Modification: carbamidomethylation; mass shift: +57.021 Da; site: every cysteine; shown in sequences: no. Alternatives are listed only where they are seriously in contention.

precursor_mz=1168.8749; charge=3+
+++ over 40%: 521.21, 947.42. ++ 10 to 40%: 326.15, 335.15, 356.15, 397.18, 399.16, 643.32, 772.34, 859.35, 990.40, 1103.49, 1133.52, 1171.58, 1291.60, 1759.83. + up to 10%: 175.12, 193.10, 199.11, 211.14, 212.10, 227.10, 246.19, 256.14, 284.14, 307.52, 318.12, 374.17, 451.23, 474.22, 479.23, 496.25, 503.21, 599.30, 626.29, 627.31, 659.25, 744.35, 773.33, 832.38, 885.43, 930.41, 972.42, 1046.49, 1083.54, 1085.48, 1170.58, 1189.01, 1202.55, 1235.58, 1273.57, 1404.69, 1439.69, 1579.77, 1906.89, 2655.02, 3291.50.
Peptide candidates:
- MSPWDMELIPNNAVFPEELGTSVPLTDGECR (strong, 90%)
Calculated monoisotopic mass: 3503.6047 Da
Precursor mass error: -0.5 ppm
Protein's organism: Homo sapiens
Order not fixed by the main ion series: M1-L8, P10-V14, P16-E18, G20-T21, P24-D27, G28-E29
Assigned peaks: 175.12 = y1, 335.15 = y2, 521.21 = y4, 947.42 = y8, 474.22 = y8++, 1046.49 = y9, 1133.52 = y10, 1291.60 = y12, 1404.69 = y13, 1759.83 = y16, 1906.89 = y17, 990.40 = b8, 1103.49 = b9, 318.12 = y2-NH3, 503.21 = y4-H2O, 930.41 = y8-NH3, 1273.57 = y12-H2O, 1085.48 = b9-H2O, 199.11 = int(PE-CO), 211.14 = int(IP), 212.10 = int(PN), 227.10 = int(PE), 256.14 = int(PW-CO), 284.14 = int(PW), 326.15 = int(PNN), 356.15 = int(PEE), 374.17 = int(MEL), 397.18 = int(PNNA), 399.16 = int(PWD), 496.25 = int(PNNAV), 643.32 = int(PNNAVF), 659.25 = int(PWDME), 772.34 = int(PWDMEL)

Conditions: The biological source of the sample is Homo sapiens. Protein digestion was performed with trypsin. Fragmentation used: HCD.